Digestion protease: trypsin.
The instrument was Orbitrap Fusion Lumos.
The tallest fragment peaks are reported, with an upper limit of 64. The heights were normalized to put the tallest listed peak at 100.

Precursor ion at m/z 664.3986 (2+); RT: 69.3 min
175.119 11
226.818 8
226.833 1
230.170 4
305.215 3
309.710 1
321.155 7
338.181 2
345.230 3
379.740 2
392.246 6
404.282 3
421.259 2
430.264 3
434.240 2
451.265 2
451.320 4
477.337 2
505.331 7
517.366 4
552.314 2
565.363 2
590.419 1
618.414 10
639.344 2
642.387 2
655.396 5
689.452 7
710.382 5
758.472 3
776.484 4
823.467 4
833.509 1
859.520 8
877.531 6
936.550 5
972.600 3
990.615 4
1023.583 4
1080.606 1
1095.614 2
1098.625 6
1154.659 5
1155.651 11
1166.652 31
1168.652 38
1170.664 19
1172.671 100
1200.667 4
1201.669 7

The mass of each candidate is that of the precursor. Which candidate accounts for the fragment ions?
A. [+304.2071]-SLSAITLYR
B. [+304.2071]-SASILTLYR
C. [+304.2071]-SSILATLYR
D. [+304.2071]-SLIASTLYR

D, namely [+304.2071]-SLIASTLYR. Matching the b and y ions to the spectrum gives 11 for A, 9 for B, 9 for C and 15 for D.

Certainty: 99%
Peak assignments: 175.119 is y1, 305.215 is cleaved tag, 321.155 is y2-NH3, 338.181 is y2, 392.246 is b1, 434.240 is y3-NH3, 451.265 is y3, 477.337 is a2, 505.331 is b2, 552.314 is y4, 590.419 is a3, 618.414 is b3, 639.344 is y5, 655.396 is p-H2O++, 689.452 is b4, 710.382 is y6, 758.472 is b5-H2O, 776.484 is b5, 823.467 is y7, 859.520 is b6-H2O, 877.531 is b6, 936.550 is y8, 972.600 is b7-H2O, 990.615 is b7